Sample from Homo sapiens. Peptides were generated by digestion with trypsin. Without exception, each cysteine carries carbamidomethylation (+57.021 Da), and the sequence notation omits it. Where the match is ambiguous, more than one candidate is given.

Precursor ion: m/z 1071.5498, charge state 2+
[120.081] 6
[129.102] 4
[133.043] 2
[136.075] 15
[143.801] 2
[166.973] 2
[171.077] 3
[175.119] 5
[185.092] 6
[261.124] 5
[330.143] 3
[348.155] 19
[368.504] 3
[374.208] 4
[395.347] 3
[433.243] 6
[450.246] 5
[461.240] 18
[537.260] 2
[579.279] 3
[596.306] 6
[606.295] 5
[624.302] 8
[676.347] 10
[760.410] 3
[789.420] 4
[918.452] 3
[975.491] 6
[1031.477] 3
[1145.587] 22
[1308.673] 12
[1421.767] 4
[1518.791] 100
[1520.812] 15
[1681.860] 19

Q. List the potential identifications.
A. SPYLYPLYGLGELPQ[Deamidated]GFAR
How sure: near certain
Lower-ranked matches: none

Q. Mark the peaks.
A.
1518.791	y14
1145.587	y11
1681.860	y15
348.155	b3
461.240	b4
136.075	Y immonium
1308.673	y12
676.347	y6
624.302	b5
120.081	F immonium
975.491	y9
433.243	a4
185.092	b2
596.306	a5
175.119	y1
606.295	b5-H2O
450.246	y4
261.124	int(PY)
374.208	int(PYL)
789.420	y7
330.143	b3-H2O
579.279	y5
918.452	y8

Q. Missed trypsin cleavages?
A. Missed sites: 0.

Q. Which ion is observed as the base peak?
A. m/z 1518.791 represents y14, namely the last 14 residues (PLYGLGELPQGFAR), charge 1+.

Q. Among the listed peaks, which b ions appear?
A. b2, b3, b4 and b5.

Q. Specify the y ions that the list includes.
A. y1, y4, y5, y6, y7, y8, y9, y11, y12, y14 and y15.